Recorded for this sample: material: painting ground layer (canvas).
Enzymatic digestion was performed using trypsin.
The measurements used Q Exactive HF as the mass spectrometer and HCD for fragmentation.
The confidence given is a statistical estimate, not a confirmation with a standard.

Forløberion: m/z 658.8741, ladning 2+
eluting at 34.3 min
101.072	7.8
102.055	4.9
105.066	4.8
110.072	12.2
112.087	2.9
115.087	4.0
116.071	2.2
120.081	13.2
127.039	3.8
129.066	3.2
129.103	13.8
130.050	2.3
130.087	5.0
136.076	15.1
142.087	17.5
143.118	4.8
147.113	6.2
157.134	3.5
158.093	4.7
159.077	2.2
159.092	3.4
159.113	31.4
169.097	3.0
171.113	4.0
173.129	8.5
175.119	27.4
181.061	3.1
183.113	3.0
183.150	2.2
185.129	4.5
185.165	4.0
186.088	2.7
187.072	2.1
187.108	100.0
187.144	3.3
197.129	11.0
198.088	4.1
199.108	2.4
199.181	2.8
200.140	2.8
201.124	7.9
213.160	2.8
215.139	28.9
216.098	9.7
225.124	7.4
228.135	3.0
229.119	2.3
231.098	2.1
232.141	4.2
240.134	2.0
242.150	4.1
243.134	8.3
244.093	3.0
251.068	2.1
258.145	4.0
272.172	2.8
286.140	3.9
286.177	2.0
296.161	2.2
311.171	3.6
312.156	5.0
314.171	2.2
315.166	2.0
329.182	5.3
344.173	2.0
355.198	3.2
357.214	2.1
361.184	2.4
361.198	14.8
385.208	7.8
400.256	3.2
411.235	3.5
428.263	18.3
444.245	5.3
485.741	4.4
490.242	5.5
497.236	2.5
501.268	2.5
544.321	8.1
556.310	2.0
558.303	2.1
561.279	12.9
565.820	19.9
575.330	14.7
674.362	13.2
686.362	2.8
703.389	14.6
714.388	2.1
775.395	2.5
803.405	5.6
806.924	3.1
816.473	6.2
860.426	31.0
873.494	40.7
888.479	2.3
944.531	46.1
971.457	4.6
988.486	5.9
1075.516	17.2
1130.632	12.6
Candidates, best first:
- SVK(+58.01)AGLQFPVGR (moderate, 75%)
Peaks accounted for: 175.119 y1; 232.141 y2; 428.263 y4; 575.330 y5; 703.389 y6; 816.473 y7; 873.494 y8; 944.531 y9; 1130.632 y10; 565.820 y10^2; 187.108 b2; 444.245 b4; 501.268 b5; 158.093 y1-17; 411.235 y4-17; 558.303 y5-17; 686.362 y6-17; 169.097 b2-18; 355.198 b3-18; 159.113 a2; 129.066 int(AG); 143.118 int(GL-28); 171.113 int(GL); 197.129 int(PV); 242.150 int(LQ); 258.145 int(K(+58.01)A); 286.177 int(VK(+58.01)); 315.166 int(K(+58.01)AG); 357.214 int(VK(+58.01)A); 101.072 imm Q; 112.087 imm R-17; 120.081 imm F